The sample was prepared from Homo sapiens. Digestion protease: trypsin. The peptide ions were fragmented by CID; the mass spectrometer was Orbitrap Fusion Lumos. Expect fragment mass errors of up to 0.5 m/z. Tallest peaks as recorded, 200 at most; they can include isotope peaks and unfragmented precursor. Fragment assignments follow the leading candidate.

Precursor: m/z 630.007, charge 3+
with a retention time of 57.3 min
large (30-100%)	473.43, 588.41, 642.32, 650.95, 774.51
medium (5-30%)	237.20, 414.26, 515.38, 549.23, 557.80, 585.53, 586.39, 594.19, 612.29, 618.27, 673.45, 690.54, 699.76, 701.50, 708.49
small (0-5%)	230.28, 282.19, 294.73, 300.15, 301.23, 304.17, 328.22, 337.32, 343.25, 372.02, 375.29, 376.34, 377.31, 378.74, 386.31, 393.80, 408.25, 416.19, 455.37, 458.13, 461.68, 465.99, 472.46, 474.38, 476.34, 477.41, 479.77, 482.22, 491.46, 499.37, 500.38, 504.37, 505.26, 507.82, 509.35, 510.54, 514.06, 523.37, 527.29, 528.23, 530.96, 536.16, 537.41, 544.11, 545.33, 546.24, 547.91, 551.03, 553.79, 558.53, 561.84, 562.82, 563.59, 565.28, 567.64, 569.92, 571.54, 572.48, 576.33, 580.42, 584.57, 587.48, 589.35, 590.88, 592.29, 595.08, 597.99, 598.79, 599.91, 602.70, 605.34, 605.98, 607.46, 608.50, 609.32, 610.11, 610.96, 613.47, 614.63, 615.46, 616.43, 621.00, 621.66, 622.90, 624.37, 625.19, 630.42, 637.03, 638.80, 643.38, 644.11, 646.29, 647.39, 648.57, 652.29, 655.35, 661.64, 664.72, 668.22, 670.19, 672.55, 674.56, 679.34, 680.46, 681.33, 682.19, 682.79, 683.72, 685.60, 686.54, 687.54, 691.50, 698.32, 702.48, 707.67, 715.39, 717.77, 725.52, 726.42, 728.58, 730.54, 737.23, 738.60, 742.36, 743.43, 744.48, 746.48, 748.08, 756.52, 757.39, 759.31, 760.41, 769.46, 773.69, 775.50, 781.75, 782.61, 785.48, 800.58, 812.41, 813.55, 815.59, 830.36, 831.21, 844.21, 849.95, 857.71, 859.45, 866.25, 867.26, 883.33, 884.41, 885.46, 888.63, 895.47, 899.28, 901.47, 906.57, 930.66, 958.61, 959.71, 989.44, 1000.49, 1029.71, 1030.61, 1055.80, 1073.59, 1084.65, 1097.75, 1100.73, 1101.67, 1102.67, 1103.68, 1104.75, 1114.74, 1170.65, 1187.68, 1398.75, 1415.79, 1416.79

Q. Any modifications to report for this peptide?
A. Yes, a TMT 6/10/11-plex tag on the N-terminus and a TMT 6/10/11-plex tag on K14.

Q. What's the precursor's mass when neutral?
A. With 1.00728 as the proton mass, (m/z − 1.00728) × 3 = 1886.999 Da.

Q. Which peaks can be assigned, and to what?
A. 237.20 -> y2 2+ | 376.34 -> y1 | 377.31 -> y1 isotope | 473.43 -> y2 | 474.38 -> y2 isotope | 515.38 -> b3 | 557.80 -> y8 2+ | 585.53 -> b10-H2O 2+ | 586.39 -> b4 | 587.48 -> b4 isotope | 588.41 -> y3 | 589.35 -> y3 isotope | 594.19 -> b10 2+ | 608.50 -> y9 2+ | 650.95 -> b11 2+ | 673.45 -> b5 | 674.56 -> b5 isotope | 699.76 -> b12-H2O 2+ | 701.50 -> y4 | 702.48 -> y4 isotope | 708.49 -> b12 2+ | 756.52 -> b6-H2O | 757.39 -> b6-H2O isotope | 774.51 -> b6 | 775.50 -> b6 isotope | 958.61 -> b8 | 959.71 -> b8 isotope | 1073.59 -> b9 | 1415.79 -> b12 | 1416.79 -> b12 isotope

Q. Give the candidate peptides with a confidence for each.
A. [+229.1629]-GEVASTPSDNLDPK[+229.1629]
Match confidence: 0.99

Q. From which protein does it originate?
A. E3 ubiquitin-protein ligase RNF8 (RNF8, O76064), residues 193 to 206.

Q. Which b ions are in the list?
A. b3, b4, b5, b6, b8, b9, b10, b11 and b12.